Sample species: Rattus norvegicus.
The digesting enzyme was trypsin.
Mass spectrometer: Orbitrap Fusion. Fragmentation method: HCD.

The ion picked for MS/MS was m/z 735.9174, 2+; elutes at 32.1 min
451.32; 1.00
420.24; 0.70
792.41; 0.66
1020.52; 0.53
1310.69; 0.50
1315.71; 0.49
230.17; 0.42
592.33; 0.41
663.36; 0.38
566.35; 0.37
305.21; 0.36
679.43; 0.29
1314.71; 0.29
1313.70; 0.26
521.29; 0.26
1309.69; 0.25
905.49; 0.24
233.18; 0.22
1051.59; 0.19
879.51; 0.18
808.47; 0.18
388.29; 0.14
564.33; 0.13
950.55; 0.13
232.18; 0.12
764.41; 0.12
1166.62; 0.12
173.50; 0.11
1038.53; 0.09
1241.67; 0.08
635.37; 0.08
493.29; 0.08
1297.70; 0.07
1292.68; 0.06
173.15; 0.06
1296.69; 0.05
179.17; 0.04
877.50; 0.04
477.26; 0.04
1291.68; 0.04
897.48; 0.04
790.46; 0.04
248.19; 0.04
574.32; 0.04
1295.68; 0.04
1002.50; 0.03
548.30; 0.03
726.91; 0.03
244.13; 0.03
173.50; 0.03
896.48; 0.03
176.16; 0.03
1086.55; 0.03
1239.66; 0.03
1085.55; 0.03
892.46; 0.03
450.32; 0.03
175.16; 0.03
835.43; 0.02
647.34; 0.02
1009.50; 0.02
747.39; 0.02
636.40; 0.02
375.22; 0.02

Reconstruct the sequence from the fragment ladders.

Neutral precursor mass: 1469.820 Da, from m/z 735.9174 at charge 2+.

With water plus a proton (19.018) as the starting point, the y ladder from the C-terminus reads:
y1 451.32: +432.30 = K(+304.21)
y2 566.35: +115.03 = D
y3 679.43: +113.08 = L/I
y4 808.47: +129.04 = E
y5 879.51: +71.04 = A
y6 950.55: +71.04 = A
y7 1051.59: +101.04 = T
Gap between the last y ion and the whole peptide (MH+): 419.24 = D with the terminal +304.21

Stepping through the b ions from the N-terminus, beginning from a proton (1.007):
b1 420.24: +419.23 = D with the terminal +304.21
b2 521.29: +101.05 = T
b3 592.33: +71.04 = A
b4 663.36: +71.03 = A
b5 792.41: +129.05 = E
b6 905.49: +113.08 = L/I
b7 1020.52: +115.03 = D
Difference between MH+ less water and the last b ion: 432.30 = K(+304.21)

The peptide comes out as [TMTpro]-DTAAELDK[TMTpro], calculated mass 1469.822 Da. Telling L from I takes more than these masses.

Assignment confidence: 99%
Fragment ions:
| m/z | ion |
|---|---|
| 244.13 | internal TAA |
| 305.21 | intact tag |
| 420.24 | b1+ |
| 451.32 | y1+ |
| 493.29 | a2+ |
| 521.29 | b2+ |
| 564.33 | a3+ |
| 566.35 | y2+ |
| 574.32 | b3-H2O+ |
| 592.33 | b3+ |
| 635.37 | a4+ |
| 663.36 | b4+ |
| 679.43 | y3+ |
| 726.91 | p-H2O++ |
| 764.41 | a5+ |
| 790.46 | y4-H2O+ |
| 792.41 | b5+ |
| 808.47 | y4+ |
| 877.50 | a6+ |
| 879.51 | y5+ |
| 905.49 | b6+ |
| 950.55 | y6+ |
| 1002.50 | b7-H2O+ |
| 1020.52 | b7+ |
| 1051.59 | y7+ |